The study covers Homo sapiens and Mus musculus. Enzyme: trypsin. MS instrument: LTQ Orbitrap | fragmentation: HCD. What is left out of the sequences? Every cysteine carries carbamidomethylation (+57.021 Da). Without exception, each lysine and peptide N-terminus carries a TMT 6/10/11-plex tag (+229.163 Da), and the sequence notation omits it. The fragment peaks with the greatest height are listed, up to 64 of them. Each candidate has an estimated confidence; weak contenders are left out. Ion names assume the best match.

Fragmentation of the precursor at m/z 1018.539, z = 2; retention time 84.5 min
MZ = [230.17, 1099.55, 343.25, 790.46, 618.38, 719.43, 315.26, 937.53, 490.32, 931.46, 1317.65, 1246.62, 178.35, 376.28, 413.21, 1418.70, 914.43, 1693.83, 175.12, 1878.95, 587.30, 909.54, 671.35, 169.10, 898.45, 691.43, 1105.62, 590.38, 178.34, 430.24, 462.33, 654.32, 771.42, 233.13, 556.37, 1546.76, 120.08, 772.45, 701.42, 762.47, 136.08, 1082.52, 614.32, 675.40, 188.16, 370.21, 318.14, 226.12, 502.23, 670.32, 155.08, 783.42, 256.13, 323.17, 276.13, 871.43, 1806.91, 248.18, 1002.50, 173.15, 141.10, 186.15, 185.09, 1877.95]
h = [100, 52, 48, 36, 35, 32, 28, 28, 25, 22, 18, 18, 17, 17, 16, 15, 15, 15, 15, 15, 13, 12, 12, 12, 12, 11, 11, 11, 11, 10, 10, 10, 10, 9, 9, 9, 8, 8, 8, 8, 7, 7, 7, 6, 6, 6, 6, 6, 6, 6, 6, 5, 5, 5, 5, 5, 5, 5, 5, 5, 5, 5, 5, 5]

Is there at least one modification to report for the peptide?
None to report.

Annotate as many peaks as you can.
y1 +R = 175.12 | y4 +PAS = 430.24 | y6 +PS = 614.32 | y7 +G = 671.35 | y9 +PY = 931.46 | y10 +A = 1002.50 | y11 +P = 1099.55 | y12 +F = 1246.62 | y13 +A = 1317.65 | y14 +T = 1418.70 | y15 +Q = 1546.76 | y16 +F = 1693.83 | b1 +L = 343.25 | b2 +F = 490.32 | b3 +Q = 618.38 | b4 +T = 719.43 | b5 +A = 790.46 | b6 +F = 937.53 | b8 +PA = 1105.62 | y4-17 = 413.21 | y7-17 = 654.32 | y9-17 = 914.43 | y11-17 = 1082.52 | b4-18 = 701.42 | b5-18 = 772.45 | a1 = 315.26 | a2 = 462.33 | a3 = 590.38 | a4 = 691.43 | a5 = 762.47 | a6 = 909.54 | int PA-28 = 141.10 | int GP = 155.08 | int PA = 169.10 | int PS = 185.09 | int SPA = 256.13 | int FQ = 276.13 | int PYG = 318.14 | int PYGPS = 502.23 | immonium F = 120.08 | immonium Y = 136.08 | cleaved tag = 230.17

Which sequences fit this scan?
LFQTAFPAPYGPSPASR, probability 0.99

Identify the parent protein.
TAF6-like RNA polymerase II p300/CBP-associated factor-associated factor 65 kDa subunit 6L (TAF6L, Q9Y6J9, Homo sapiens), residues 577 to 593; the same sequence is also encoded elsewhere (other genes: 1).

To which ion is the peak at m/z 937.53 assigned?
What appears at m/z 937.53 is b6, namely the first 6 residues (LFQTAF), charge 1+.

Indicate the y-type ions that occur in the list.
y1, y4, y6, y7, y9, y10, y11, y12, y13, y14, y15 and y16.